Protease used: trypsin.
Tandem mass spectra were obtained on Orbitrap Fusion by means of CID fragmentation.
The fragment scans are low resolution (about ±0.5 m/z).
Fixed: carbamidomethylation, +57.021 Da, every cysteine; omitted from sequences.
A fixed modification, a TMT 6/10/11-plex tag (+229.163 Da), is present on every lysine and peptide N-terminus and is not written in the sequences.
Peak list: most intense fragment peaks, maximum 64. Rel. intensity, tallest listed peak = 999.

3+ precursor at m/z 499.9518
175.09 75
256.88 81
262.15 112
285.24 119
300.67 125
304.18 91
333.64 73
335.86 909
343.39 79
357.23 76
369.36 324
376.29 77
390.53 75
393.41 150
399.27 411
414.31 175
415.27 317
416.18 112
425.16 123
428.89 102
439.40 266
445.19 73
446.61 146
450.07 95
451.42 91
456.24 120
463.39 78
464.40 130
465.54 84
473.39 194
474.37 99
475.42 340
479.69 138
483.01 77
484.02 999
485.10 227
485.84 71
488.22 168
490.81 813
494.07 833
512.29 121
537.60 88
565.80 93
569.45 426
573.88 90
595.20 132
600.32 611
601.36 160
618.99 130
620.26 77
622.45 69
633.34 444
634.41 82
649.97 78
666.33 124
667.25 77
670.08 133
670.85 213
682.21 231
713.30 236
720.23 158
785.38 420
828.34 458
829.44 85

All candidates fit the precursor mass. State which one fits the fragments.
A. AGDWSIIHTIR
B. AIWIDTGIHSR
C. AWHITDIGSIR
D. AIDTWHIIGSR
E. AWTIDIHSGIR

(B)
A count of matched b and y ions gives 3 for A, 17 for B, 2 for C, 6 for D and 6 for E.

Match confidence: confident, 99%
Explained peaks: 175.09: y1; 262.15: y2; 285.24: y5^2+; 335.86: y6^2+; 393.41: y7^2+; 399.27: y3; 414.31: b2; 450.07: y8^2+; 512.29: y4; 569.45: y5; 600.32: b3; 601.36: b3 iso1; 618.99: b9^2+; 713.30: b4; 785.38: y7; 828.34: b5; 829.44: b5 iso1